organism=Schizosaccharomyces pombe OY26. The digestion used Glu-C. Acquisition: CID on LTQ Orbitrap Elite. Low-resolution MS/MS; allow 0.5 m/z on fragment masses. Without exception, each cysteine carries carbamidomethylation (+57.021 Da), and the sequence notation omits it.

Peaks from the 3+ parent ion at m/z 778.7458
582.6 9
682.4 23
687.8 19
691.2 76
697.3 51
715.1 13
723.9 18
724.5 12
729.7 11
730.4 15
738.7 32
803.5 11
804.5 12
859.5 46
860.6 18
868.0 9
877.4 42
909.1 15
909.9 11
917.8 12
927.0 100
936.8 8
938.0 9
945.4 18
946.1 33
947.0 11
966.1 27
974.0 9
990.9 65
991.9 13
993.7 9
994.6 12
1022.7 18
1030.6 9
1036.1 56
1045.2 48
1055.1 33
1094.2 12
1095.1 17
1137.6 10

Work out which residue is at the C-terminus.
E, glutamate.

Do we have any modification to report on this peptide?
Yes, the peptide carries acetylation on the N-terminus.

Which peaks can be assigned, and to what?
859.5 y8 | 1137.6 y10 | 803.5 y14 2+ | 877.4 y15 2+ | 927.0 y16 2+ | 990.9 y17 2+ | 738.7 b12 2+ | 945.4 b16 2+ | 1094.2 b19 2+ | 860.6 y8 13C

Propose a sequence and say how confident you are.
(+42.01)-AIQKVFARQIYDSRGNPTVE
Certainty: 99%

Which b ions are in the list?
b12, b16 and b19.